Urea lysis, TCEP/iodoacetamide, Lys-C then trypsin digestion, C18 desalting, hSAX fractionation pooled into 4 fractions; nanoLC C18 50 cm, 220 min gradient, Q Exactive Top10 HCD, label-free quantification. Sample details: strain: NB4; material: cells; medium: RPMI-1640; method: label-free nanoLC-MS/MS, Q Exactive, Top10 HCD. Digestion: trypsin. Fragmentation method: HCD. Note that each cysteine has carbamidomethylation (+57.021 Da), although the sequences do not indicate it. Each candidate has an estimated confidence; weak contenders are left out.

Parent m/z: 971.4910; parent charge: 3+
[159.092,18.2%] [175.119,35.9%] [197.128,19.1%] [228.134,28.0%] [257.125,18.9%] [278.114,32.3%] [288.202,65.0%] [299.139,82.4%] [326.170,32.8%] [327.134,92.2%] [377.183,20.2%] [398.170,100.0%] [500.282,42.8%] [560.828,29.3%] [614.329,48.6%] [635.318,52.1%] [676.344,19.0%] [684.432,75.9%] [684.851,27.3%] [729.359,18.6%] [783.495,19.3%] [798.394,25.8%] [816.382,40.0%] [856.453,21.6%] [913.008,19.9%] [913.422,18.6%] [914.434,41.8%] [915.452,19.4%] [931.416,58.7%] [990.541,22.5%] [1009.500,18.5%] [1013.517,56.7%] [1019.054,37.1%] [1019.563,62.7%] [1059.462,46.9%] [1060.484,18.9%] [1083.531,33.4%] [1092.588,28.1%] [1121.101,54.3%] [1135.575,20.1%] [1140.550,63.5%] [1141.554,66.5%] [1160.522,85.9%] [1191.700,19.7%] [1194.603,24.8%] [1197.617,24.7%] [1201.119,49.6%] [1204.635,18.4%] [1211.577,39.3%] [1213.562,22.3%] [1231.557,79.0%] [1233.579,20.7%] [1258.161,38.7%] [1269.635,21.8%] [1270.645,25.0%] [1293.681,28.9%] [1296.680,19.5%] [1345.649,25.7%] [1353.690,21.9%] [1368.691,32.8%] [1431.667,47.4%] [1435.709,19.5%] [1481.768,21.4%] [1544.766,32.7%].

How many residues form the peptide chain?
26 residues.

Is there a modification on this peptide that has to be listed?
Yes, this peptide has deamidation on Q6.

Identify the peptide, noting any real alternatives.
- KPSETQ[+0.9840]ELVQQVLSLATQDSDNPDLR, secure

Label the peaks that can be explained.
{"y(1)": 175.12, "int. VQ": 228.13, "int. QQ": 257.13, "y(2)": 288.20, "int. PDL": 326.17, "y(4)": 500.28, "y(5)": 614.33, "b(11)++": 635.32, "b(12)-NH3++": 676.34, "b(12)++": 684.85, "y(6)": 729.36, "y(7)": 816.38, "b(8)": 914.43, "y(8)": 931.42, "b(9)": 1013.52, "y(9)": 1059.46, "b(20)-H2O++": 1083.53, "b(10)": 1141.55, "y(10)": 1160.52, "y(11)-H2O": 1213.56, "y(11)": 1231.56, "b(11)": 1269.64, "b(11) iso1": 1270.65, "b(12)": 1368.69, "y(13)": 1431.67, "b(13)": 1481.77, "y(14)": 1544.77}

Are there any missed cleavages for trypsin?
None present.

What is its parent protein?
AP-2 complex subunit beta (AP2B1, P63010), residues 495 to 520.

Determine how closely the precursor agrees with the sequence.
Calculation gives m/z 971.4876, hence an error of +3.5 ppm.

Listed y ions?
y1, y2, y4, y5, y6, y7, y8, y9, y10, y11, y13 and y14.